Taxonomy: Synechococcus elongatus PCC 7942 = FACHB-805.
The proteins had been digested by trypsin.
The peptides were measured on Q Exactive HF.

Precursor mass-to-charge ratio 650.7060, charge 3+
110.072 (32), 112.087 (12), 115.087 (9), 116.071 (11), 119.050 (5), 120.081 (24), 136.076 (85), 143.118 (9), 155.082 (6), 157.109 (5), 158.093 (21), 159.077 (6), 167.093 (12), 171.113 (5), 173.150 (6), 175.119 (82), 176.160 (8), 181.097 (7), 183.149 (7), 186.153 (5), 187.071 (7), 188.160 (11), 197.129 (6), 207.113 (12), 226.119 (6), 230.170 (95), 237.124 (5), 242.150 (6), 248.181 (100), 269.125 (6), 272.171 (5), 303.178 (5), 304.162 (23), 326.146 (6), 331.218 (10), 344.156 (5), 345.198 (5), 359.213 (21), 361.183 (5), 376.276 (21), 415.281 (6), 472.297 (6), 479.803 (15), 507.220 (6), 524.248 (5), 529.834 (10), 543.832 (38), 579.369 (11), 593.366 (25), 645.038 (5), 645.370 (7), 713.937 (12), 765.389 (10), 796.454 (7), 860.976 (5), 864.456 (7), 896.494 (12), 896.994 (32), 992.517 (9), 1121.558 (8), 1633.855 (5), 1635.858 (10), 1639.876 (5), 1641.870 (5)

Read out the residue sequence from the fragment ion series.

The 3+ precursor at m/z 650.7060 corresponds to a neutral mass of 1949.096 Da.

y ladder, starting at 19.018 for water plus a proton, read from the C-terminus:
y1 175.119: +156.101 = R
y2 304.162: +129.043 = E
y3 361.183: +57.021 = G
y4 524.248: +163.065 = Y
y6 765.389: +241.141 = a gap that fits L/I + Q (order open)
y7 864.456: +99.067 = V
y8 992.517: +128.061 = Q
y9 1121.558: +129.041 = E
From the end of the y ladder to the whole peptide (MH+): 828.55 = a gap, left open

b ions: N-terminus first, starting mass one proton (1.007):
b1 359.213: +358.206 = E with the terminal +229.16
b2 472.297: +113.084 = L/I

The complement of y 1121.558 lies 357.26 from b 472.297: K(+229.16)

That gives (tmt)-ELK(tmt)EQV[gap 241.141]YGER; these steps do not settle the rest. Read L as L or I.

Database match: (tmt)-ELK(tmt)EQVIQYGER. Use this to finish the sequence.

IQ weighs 241.143, for the gap of 241.141.
Whole peptide: calculated 1949.099 Da, measured 1949.096.

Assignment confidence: firm, 99%
What each peak is: 112.087 is R-NH3 immonium; 136.076 is Y immonium; 157.109 is y1-H2O; 158.093 is y1-NH3; 159.077 is internal GE-CO; 175.119 is y1; 181.097 is y3++; 187.071 is internal GE; 230.170 is whole tag; 242.150 is internal IQ; 304.162 is y2; 331.218 is a1; 344.156 is y3-NH3; 359.213 is b1; 361.183 is y3; 415.281 is b3++; 472.297 is b2; 479.803 is b4++; 507.220 is y4-NH3; 524.248 is y4; 543.832 is b5++; 593.366 is b6++; 645.038 is parent-NH3+++; 645.370 is parent-NH3+++ 13C; 713.937 is b8++; 765.389 is y6; 796.454 is y11++; 864.456 is y7; 992.517 is y8; 1121.558 is y9